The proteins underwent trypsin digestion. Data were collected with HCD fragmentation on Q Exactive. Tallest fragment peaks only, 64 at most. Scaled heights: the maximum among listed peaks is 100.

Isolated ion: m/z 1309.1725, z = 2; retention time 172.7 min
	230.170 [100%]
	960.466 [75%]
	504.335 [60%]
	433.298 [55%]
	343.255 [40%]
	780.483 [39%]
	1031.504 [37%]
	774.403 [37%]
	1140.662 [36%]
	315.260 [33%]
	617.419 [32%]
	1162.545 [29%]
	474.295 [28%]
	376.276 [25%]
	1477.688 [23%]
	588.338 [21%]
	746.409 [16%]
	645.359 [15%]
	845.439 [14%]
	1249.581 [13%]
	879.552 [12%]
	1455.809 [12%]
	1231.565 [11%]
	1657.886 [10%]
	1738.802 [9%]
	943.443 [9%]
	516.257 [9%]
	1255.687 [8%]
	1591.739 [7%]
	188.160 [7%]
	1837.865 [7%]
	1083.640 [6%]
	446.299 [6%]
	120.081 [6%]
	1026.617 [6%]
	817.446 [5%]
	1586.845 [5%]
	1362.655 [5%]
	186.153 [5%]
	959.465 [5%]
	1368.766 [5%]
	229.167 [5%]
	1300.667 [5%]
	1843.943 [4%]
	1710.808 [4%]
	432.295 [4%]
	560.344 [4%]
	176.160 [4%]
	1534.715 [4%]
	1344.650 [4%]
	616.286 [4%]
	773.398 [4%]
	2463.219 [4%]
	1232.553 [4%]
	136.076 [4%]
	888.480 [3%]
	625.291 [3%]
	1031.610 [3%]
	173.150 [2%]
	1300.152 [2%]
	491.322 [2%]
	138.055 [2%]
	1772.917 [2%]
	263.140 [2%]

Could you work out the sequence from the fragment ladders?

With m/z 1309.1725 and charge 2+, the precursor has a neutral mass of 2616.330 Da.

y series, reading in from the C-terminus, initial value water plus a proton (19.018):
y1 376.276: +357.258 = K(+229.16)
y2 433.298: +57.022 = G
y3 504.335: +71.037 = A
y4 617.419: +113.084 = L/I
y5 780.483: +163.064 = Y
y6 879.552: +99.069 = V
y7 1026.617: +147.065 = F
y8 1083.640: +57.023 = G
y9 1140.662: +57.022 = G
y10 1255.687: +115.025 = D
y11 1368.766: +113.079 = L/I
y12 1455.809: +87.043 = S
y13 1586.845: +131.036 = M
y14 1657.886: +71.041 = A
y15 1772.917: +115.031 = D
y16 1843.943: +71.026 = A
From the end of the y ladder to the whole peptide (MH+): 773.39 = a gap that this step does not resolve

b-ion series, N-terminus onward, starting at 1.007 (a proton):
b1 343.255: +342.248 = L/I with the terminal +229.16
b2 474.295: +131.040 = M
b3 588.338: +114.043 = N
b4 645.359: +57.021 = G
b5 774.403: +129.044 = E
b6 845.439: +71.036 = A
b7 960.466: +115.027 = D
b8 1031.504: +71.038 = A
b9 1162.545: +131.041 = M
b10 1249.581: +87.036 = S
b11 1362.655: +113.074 = L/I
b12 1477.688: +115.033 = D
b13 1534.715: +57.027 = G
b14 1591.739: +57.024 = G
b15 1738.802: +147.063 = F
b16 1837.865: +99.063 = V

The peptide matched here is [+229.1629]-IMNGEADAMSLDGGFVYIAGK[+229.1629]; its mass is calculated as 2616.333 Da. These steps cannot tell L from I.

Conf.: 99%
Peak labels: 120.081 F immonium, 136.076 Y immonium, 230.170 tag ion, 263.140 int VY, 315.260 a1, 343.255 b1, 376.276 y1, 433.298 y2, 446.299 a2, 474.295 b2, 504.335 y3, 560.344 a3, 588.338 b3, 617.419 y4, 645.359 b4, 746.409 a5, 774.403 b5, 780.483 y5, 817.446 a6, 845.439 b6, 879.552 y6, 943.443 b7-NH3, 960.466 b7, 1026.617 y7, 1031.504 b8, 1083.640 y8, 1140.662 y9, 1162.545 b9, 1231.565 b10-H2O, 1232.553 b10-NH3, 1249.581 b10, 1255.687 y10, 1300.667 prec-NH3++, 1344.650 b11-H2O, 1362.655 b11, 1368.766 y11, 1455.809 y12, 1477.688 b12, 1534.715 b13, 1586.845 y13, 1591.739 b14, 1657.886 y14, 1710.808 a15, 1738.802 b15, 1772.917 y15, 1837.865 b16, 1843.943 y16